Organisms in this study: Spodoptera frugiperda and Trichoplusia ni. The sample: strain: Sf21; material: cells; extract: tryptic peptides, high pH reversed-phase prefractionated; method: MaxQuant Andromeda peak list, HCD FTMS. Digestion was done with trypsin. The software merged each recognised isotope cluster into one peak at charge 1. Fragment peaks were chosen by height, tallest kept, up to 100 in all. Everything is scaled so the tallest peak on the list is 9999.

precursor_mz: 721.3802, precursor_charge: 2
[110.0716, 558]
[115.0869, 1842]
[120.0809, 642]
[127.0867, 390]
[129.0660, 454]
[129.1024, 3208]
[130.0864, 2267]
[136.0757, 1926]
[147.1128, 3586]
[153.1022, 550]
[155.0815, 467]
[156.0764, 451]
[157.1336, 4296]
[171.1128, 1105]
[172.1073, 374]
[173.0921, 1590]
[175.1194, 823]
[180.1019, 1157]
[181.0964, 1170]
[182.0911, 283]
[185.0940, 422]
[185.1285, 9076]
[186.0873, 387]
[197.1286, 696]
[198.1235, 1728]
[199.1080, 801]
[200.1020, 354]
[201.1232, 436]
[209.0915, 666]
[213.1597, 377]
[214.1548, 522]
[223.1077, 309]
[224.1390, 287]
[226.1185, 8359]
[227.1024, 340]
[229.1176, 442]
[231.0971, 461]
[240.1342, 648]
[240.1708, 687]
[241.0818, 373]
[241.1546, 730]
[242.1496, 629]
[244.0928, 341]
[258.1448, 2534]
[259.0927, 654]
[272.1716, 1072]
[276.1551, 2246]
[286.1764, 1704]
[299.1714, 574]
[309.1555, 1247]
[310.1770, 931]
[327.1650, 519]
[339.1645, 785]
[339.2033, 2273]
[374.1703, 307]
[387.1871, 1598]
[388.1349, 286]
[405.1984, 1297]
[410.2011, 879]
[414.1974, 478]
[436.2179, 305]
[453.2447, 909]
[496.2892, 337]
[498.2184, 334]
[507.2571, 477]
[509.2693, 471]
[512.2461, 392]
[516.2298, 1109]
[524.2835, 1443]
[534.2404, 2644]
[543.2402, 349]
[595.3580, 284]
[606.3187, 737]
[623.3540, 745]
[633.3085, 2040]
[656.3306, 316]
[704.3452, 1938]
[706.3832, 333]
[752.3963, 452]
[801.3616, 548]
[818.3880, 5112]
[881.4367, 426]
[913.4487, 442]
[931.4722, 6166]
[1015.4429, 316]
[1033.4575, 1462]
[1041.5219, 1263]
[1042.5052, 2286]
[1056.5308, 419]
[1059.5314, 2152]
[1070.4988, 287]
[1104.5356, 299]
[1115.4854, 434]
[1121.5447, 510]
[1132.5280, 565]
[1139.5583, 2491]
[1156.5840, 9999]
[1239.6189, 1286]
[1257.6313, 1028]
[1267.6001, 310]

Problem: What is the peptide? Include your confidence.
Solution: LATPQINAVEEEK - 99%

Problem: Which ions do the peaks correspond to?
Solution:
129.1024 → y1-H2O
130.0864 → y1-NH3
147.1128 → y1
155.0815 → AT-H2O internal
157.1336 → a2
171.1128 → AV internal
173.0921 → AT internal
181.0964 → TP-H2O internal
185.1285 → b2
186.0873 → NA internal
198.1235 → PQ-CO internal
199.1080 → TP internal
201.1232 → VE-CO internal
214.1548 → QI-CO internal
226.1185 → PQ internal
229.1176 → VE internal
231.0971 → EE-CO internal
241.0818 → EE-H2O internal
242.1496 → QI internal
258.1448 → y2-H2O
259.0927 → EE internal
276.1551 → y2
286.1764 → b3
299.1714 → INA internal
309.1555 → TPQ-H2O internal
327.1650 → TPQ internal
339.2033 → PQI internal
387.1871 → y3-H2O
388.1349 → EEE internal
405.1984 → y3
414.1974 → NAVE internal
453.2447 → PQIN internal
516.2298 → y4-H2O
524.2835 → PQINA internal
534.2404 → y4
623.3540 → PQINAV internal
633.3085 → y5
656.3306 → y12-NH3(2+)
704.3452 → y6
801.3616 → y7-NH3
818.3880 → y7
931.4722 → y8
1041.5219 → y9-H2O
1042.5052 → y9-NH3
1059.5314 → y9
1139.5583 → y10-NH3
1156.5840 → y10
1239.6189 → y11-H2O
1257.6313 → y11

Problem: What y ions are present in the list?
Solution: y1, y2, y3, y4, y5, y6, y7, y8, y9, y10 and y11.

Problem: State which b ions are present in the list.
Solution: b2 and b3.